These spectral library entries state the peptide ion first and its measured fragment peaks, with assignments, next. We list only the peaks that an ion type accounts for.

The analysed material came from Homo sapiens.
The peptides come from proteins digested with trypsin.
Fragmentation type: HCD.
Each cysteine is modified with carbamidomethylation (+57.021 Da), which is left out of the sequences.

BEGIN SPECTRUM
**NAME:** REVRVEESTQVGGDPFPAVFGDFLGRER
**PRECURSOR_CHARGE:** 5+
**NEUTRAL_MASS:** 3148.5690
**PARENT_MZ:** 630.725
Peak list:
'101.07' '9' (imm. Q), '102.05' '8' (imm. E), '115.05' '3' (int GG), '120.08' '41' (imm. F), '141.10' '9' (int PA-CO)
'143.12' '6' (int AV-CO), '169.10' '16' (int PA), '171.11' '3' (int AV), '175.12' '8' (y1+), '185.09' '4' (int DP-CO)
'201.12' '9' (int EV-CO), '213.09' '5' (int DP), '217.13' '21' (int PF-CO), '229.12' '5' (int EV), '230.08' '6' (int GGD)
'245.13' '7' (int PF), '268.16' '11' (int PAV), '329.14' '5' (int VGGD), '385.21' '3' (b3+), '389.22' '6' (y6++)
'455.24' '19' (y12+++), '493.26' '3' (b8++), '534.77' '8' (b9-H2O++), '543.78' '10' (b9++), '548.78' '8' (y9++)
'598.31' '11' (y10++), '598.81' '11' (y10++ iso1), '607.81' '48' (b10++), '633.83' '11' (y11++), '657.34' '13' (b11++)
'673.84' '3' (y12-NH3++), '682.36' '100' (y12++), '685.85' '6' (b12++), '714.37' '14' (b13++), '755.89' '6' (y13++)
'756.39' '7' (y13++ iso1), '760.41' '3' (y6-NH3+), '763.37' '6' (b14-NH3++), '771.88' '76' (b14++), '777.43' '7' (y6+)
'804.42' '35' (y14++), '820.40' '5' (b15++), '890.45' '4' (y16++), '893.94' '6' (b16++), '918.95' '9' (y17++)
END SPECTRUM
Match probability: 90%

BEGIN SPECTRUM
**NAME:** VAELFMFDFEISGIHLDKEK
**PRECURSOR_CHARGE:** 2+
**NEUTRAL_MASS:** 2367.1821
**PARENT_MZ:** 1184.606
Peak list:
'120.08' '11' (imm. F), '129.10' '6' (y1-H2O+), '143.12' '15' (a2+), '171.11' '53' (b2+), '201.09' '14' (int AE)
'215.14' '7' (int EL-CO), '233.17' '5' (int LF-CO), '243.13' '13' (int EL), '251.12' '9' (int FM-CO), '251.15' '5' (int IH)
'258.15' '8' (y2-H2O+), '261.16' '16' (int LF), '272.16' '5' (a3+), '276.16' '9' (y2+), '279.12' '12' (int FM)
'300.16' '100' (b3+), '314.17' '33' (int AEL), '366.18' '6' (int HLD), '372.19' '7' (int ELF-H2O), '385.25' '15' (a4+)
'386.24' '6' (y3-H2O+), '390.20' '15' (int ELF), '392.20' '7' (int LFM), '394.15' '7' (int MFD), '404.25' '25' (y3+)
'413.24' '42' (b4+), '461.24' '23' (int AELF), '494.27' '6' (int HLDK), '519.28' '28' (y4+), '521.25' '4' (int ELFM)
'532.32' '21' (a5+), '541.21' '9' (int FMFD), '542.30' '4' (b5-H2O+), '560.31' '33' (b5+), '632.37' '23' (y5+)
'663.36' '9' (a6+), '691.35' '23' (b6+), '708.39' '4' (y12++), '751.41' '12' (y6-H2O+), '769.42' '62' (y6+)
'838.42' '8' (b7+), '839.43' '10' (y14++), '882.51' '8' (y7+), '904.96' '13' (y15++), '939.53' '29' (y8+)
'953.45' '9' (b8+), '978.49' '19' (y16++), '1008.56' '5' (y9-H2O+), '1026.56' '57' (y9+), '1035.03' '12' (y17++)
'1099.55' '8' (y18++), '1135.07' '5' (y19++), '1139.65' '35' (y10+), '1175.60' '12' (precursor-H2O++), '1229.57' '7' (b10+)
'1250.69' '6' (y11-H2O+), '1251.66' '4' (y11-NH3+), '1268.69' '26' (y11+), '1415.76' '41' (y12+), '1512.77' '6' (y13-H2O+)
'1513.77' '8' (y13-NH3+), '1530.79' '47' (y13+), '1659.84' '5' (y14-H2O+), '1677.86' '48' (y14+), '1808.90' '30' (y15+)
'1964.95' '5' (b17+)
END SPECTRUM
Match probability: 99%

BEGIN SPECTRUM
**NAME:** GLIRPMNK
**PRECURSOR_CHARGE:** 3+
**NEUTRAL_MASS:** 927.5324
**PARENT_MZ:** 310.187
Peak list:
'112.09' '2' (imm. R-NH3), '129.10' '45' (y1-H2O+), '130.09' '19' (y1-NH3+), '143.12' '100' (a2+), '147.11' '15' (y1+)
'153.10' '6' (b2-H2O+), '171.11' '8' (b2+), '211.65' '9' (b4-H2O++), '243.15' '2' (y2-H2O+), '244.13' '9' (y2-NH3+)
'245.13' '2' (y4++), '261.16' '13' (y2+), '314.67' '1' (y5-NH3++), '323.18' '11' (y5++), '343.15' '9' (int PMN)
'371.21' '10' (y6-NH3++), '375.17' '1' (y3-NH3+), '379.72' '55' (y6++), '385.21' '3' (int RPM), '392.20' '3' (y3+)
'422.29' '3' (b4-H2O+), '471.24' '2' (y4-H2O+), '472.23' '3' (y4-NH3+), '489.25' '11' (y4+), '498.29' '21' (int IRPM)
'628.33' '6' (y5-NH3+), '645.35' '4' (y5+)
END SPECTRUM
Match probability: 99%